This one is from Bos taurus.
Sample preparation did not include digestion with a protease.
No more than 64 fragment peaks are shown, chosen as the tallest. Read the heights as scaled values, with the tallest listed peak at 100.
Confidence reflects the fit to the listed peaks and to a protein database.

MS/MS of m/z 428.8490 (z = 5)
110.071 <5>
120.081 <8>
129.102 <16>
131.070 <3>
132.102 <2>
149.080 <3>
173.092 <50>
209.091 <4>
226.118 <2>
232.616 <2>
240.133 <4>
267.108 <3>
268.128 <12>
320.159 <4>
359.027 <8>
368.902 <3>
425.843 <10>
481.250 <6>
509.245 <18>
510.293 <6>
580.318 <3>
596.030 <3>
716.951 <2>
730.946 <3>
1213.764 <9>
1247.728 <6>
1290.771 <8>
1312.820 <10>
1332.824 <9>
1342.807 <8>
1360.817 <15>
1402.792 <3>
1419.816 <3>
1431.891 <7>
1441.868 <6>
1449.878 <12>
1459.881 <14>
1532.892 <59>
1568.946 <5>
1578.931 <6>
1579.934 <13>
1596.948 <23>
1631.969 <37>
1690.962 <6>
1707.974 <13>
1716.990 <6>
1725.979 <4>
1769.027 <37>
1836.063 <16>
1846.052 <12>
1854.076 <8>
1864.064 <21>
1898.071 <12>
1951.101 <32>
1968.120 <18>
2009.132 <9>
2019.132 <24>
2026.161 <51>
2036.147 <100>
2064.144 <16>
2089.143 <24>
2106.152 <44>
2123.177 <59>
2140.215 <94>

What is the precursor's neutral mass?
With 1.00728 as the proton mass, (m/z − 1.00728) × 5 = 2139.209 Da.

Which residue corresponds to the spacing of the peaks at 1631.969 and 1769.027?
The observed gap, 137.058, agrees with the residue mass of histidine (H), 137.059.

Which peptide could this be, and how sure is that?
NKEHVIEALRRAKFKFPG - 0.99

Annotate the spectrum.
173.092 (y2 +PG); 320.159 (y3 +F); 1290.771 (y11); 1419.816 (y12 +E); 1532.892 (y13 +I); 1631.969 (y14 +V); 1769.027 (y15 +H); 1898.071 (y16 +E); 2026.161 (y17 +K); 509.245 (b4); 1968.120 (b16); 1402.792 (y12-17); 2009.132 (y17-17); 226.118 (b2-17); 1951.101 (b16-17); 481.250 (a4); 2140.215 (parent); 110.071 (immonium H); 120.081 (immonium F)

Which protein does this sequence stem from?
Large ribosomal subunit protein uL16 (RPL10, Q9XSI3), residues 144 to 161; it is shared, with other genes numbering 2.

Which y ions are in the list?
y2, y3, y11, y12, y13, y14, y15, y16 and y17.

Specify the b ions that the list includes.
b4 and b16.